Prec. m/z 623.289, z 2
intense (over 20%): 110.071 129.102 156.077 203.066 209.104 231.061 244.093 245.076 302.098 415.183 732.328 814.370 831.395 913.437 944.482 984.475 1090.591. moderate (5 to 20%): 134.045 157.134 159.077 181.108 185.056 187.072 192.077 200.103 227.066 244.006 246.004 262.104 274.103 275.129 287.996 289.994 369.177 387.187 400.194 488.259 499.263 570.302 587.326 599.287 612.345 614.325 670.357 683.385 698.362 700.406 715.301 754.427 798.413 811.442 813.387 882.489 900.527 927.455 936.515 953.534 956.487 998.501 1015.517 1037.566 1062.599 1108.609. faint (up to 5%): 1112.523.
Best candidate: DDALVRQDAQD
Confidence: 99%
Alternative assignments: none found
Molecular formula: C49H80N16O22
Calculated monoisotopic mass: 1244.5633 Da
Bond coverage: 9 of 10
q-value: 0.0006
Source protein: Annexin A4 (ANXA4, P09525)
Protein's organism: Homo sapiens
Residues whose order the peaks leave open: none
Ions assigned: {"y1": 134.05, "y2": 262.10, "y6": 732.33, "y7": 831.40, "y8": 944.48, "y9": 1015.52, "b2": 231.06, "b3": 302.10, "b4": 415.18, "b6": 670.36, "b7": 798.41, "b8": 913.44, "b9": 984.48, "y2-H2O": 244.09, "y2-NH3": 245.08, "y6-NH3": 715.30, "y7-H2O": 813.39, "y7-NH3": 814.37, "y8-NH3": 927.46, "a2": 203.07, "a3": 274.10, "a4": 387.19, "a9": 956.49, "internal-DA-CO": 159.08, "internal-DA": 187.07, "internal-AQ": 200.10, "internal-RQD": 400.19, "internal-VRQD": 499.26}
Looks chimeric with: AHTNLRLFHH/2 at m/z 623.33, with y1 156.08, b2 209.10, y7 936.52, b8 953.53, y8 1037.57, b9 1090.59

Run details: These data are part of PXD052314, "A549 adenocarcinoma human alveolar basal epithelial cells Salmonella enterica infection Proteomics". The study's record names Escherichia coli and Homo sapiens. The sample: strain: A549; material: cells. No protease was used to prepare these peptides. Mass spectrometer Orbitrap Exploris 480, fragmentation HCD.